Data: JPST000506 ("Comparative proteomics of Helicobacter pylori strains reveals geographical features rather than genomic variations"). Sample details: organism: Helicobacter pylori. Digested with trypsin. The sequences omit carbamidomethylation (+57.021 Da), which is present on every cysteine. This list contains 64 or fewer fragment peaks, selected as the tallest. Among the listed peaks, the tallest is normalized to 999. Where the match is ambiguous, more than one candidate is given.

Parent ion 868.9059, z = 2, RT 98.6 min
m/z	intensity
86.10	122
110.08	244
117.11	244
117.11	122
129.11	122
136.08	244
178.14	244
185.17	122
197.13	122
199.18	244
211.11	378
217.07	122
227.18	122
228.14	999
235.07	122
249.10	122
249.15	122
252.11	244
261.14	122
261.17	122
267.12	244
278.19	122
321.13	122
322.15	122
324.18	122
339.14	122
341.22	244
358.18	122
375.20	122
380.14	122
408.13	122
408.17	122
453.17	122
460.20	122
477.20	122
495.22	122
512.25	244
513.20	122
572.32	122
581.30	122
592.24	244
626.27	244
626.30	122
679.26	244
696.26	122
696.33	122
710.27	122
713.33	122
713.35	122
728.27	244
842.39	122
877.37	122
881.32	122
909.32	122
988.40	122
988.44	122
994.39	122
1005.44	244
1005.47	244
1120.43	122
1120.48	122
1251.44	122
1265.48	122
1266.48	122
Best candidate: VQIIYDYESNHNNK
Confidence: very high, 99%
Modified residues: none | Share of listed intensity explained: 39% | Measured neutral mass: 1735.797 Da | Order not fixed by the main ion series: V1-Q2, I4-Y5, N12-K14
Peak labels:
| m/z | ion |
|---|---|
| 228.14 | b2 |
| 211.11 | b2-NH3 |
| 341.22 | b3 |
| 512.25 | y4 |
| 1005.44 | y8 |
| 86.10 | imm(L/I) |
| 129.11 | y1-H2O |
| 321.13 | internal-SNH-H2O |
| 324.18 | b3-NH3 |
| 339.14 | internal-SNH |
| 358.18 | y3-NH3 |
| 375.20 | y3 |
| 380.14 | internal-YES |
| 495.22 | y4-NH3 |
| 626.30 | y5 |
| 696.33 | y6-NH3 |
| 713.33 | y6 |
| 842.39 | y7 |
| 988.40 | y8-NH3 |
| 1120.48 | y9 |
| 1265.48 | y10-H2O |
| 1266.48 | y10-NH3 |